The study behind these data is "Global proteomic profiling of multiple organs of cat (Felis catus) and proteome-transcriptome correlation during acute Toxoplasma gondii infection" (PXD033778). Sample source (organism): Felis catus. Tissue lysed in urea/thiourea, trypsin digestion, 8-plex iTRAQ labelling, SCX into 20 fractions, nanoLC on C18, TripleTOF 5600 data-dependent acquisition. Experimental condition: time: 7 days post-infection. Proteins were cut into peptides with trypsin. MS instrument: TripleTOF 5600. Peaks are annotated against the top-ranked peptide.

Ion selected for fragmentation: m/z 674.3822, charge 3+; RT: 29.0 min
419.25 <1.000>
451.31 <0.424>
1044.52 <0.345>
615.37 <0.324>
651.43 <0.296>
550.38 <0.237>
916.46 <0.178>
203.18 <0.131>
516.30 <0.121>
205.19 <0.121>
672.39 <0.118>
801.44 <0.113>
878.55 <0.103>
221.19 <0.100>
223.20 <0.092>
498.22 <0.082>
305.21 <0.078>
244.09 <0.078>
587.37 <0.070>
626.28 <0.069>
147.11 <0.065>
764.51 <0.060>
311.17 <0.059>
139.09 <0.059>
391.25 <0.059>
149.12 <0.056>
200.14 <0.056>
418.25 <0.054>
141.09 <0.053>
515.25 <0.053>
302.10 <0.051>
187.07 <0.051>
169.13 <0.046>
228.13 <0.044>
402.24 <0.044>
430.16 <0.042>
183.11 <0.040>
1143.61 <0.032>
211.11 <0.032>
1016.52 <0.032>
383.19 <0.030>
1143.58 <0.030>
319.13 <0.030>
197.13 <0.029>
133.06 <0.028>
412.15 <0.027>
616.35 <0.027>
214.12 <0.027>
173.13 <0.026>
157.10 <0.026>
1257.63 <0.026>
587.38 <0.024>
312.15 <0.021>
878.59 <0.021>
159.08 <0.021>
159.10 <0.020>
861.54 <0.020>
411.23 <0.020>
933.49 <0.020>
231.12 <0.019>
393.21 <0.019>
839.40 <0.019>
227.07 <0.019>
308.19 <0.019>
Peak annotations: 157.10 (internal VG), 214.12 (internal VN), 228.13 (internal QV), 305.21 (tag ion), 391.25 (a1), 419.25 (b1), 451.31 (y1), 516.30 (b2), 550.38 (y2), 587.38 (a3), 615.37 (b3), 651.43 (y3), 672.39 (b4), 764.51 (y4), 801.44 (b5), 861.54 (y5-NH3), 878.55 (y5), 916.46 (b6), 1016.52 (a7), 1044.52 (b7), 1143.58 (b8), 1257.63 (b9)
Best match: (itraq8)-NPVGEDQVNLTVK(itraq8) - 0.99
Elemental formula: C74[13C]14H149N23[15N]2O28 | Theoretical neutral mass: 2020.1414 Da | Error: -8.2 ppm | Matched intensity: 65% | Cleavages seen: 12 of 12 | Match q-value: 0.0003 | Order not shown by the fragments: none